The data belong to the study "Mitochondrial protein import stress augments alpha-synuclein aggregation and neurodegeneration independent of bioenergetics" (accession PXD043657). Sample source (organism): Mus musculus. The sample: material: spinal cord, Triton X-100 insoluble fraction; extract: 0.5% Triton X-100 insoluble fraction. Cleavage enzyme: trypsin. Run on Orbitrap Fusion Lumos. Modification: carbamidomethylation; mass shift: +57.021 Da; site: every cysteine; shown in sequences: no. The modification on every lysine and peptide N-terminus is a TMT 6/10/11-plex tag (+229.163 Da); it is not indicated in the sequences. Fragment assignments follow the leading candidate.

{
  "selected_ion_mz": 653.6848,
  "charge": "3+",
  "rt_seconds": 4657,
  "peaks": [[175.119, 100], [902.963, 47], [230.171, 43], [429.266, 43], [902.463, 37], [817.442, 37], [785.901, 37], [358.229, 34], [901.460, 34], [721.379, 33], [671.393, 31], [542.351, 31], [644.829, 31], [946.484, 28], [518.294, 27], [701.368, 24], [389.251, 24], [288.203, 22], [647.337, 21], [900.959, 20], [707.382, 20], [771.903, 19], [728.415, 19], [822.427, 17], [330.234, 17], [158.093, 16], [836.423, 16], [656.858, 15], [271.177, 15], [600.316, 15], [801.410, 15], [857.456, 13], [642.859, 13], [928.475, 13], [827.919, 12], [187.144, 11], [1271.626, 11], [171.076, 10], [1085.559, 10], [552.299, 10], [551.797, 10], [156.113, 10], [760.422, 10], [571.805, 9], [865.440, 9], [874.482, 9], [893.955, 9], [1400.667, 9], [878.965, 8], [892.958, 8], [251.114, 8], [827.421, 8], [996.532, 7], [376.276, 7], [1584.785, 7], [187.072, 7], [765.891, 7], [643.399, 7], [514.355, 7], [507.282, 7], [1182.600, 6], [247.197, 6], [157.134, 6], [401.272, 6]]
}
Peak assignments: y1-NH3 = 158.093, y1 = 175.119, int. Q[Deamidated]G = 187.072, tag ion = 230.171, y2-NH3 = 271.177, y2 = 288.203, a1 = 330.234, b1 = 358.229, y3 = 389.251, a2 = 401.272, b2 = 429.266, b7++ = 507.282, a3 = 514.355, y4 = 518.294, b3 = 542.351, y9++ = 551.797, y9++ isotope = 552.299, b8++ = 571.805, b9++ = 600.316, a4 = 643.399, y11++ = 644.829, y5 = 647.337, b10++ = 656.858, b4 = 671.393, b11++ = 721.379, b5 = 728.415, y6 = 760.422, y13++ = 765.891, b12++ = 785.901, y14++ = 801.410, y7 = 817.442, b13-H2O++ = 827.421, b13-H2O++ isotope = 827.919, b13++ = 836.423, b6 = 857.456, b14++ = 892.958, y8-H2O = 928.475, y8 = 946.484, b7-NH3 = 996.532, y9-NH3 = 1085.559, b9-NH3 = 1182.600, y11-NH3 = 1271.626, y12-NH3 = 1400.667, y14-NH3 = 1584.785
Peptide: QALQ[Deamidated]GEREGLEETLR
Confidence in the match: 99%
PTMs: deamidation on Q4
Cleavages seen: 14 of 14
Protein: Neurofilament light polypeptide (Nefl, P08551)
Protein's organism: Mus musculus
Observed mass: 1958.033 Da
Order not fixed by the main ion series: none